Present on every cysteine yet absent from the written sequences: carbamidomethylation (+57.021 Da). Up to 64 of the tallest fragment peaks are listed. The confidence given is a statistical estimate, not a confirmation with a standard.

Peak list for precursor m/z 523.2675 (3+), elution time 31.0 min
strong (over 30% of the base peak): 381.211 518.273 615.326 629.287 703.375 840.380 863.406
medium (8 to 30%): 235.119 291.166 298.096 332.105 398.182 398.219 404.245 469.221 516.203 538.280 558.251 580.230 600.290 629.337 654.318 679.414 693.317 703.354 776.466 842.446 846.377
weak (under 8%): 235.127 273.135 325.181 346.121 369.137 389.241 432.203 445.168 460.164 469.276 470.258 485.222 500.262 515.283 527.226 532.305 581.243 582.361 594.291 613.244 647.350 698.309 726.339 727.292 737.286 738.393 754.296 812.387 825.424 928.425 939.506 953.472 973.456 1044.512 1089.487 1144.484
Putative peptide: LFHCAPNIPHYAK
Match probability: 99%
Calculated mass: 1566.7766 Da | Precursor mass error: +2.6 ppm | Explained intensity: 53% | Bond coverage: 9 of 12 | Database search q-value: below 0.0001 | Measured neutral mass: 1566.781 Da | Order taken from the database: L1-F2, Y11-K13
Explained peaks: 235.119 int(PH), 298.096 int(HC), 369.137 int(HCA), 381.211 y3, 398.182 int(PHY), 398.219 b3, 445.168 int(FHC), 469.221 int(PHYA), 470.258 y8++, 500.262 y4-H2O, 516.203 int(FHCA), 518.273 y4, 558.251 b4, 594.291 b10++, 615.326 y5, 629.287 b5, 654.318 y11++, 726.339 b6, 812.387 a7, 825.424 y7-NH3, 840.380 b7, 842.446 y7, 939.506 y8, 953.472 b8

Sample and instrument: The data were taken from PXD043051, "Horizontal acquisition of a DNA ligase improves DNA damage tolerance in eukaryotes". The sample material stems from Adineta vaga. Enzyme used for proteolysis: trypsin. These spectra were measured on timsTOF Pro.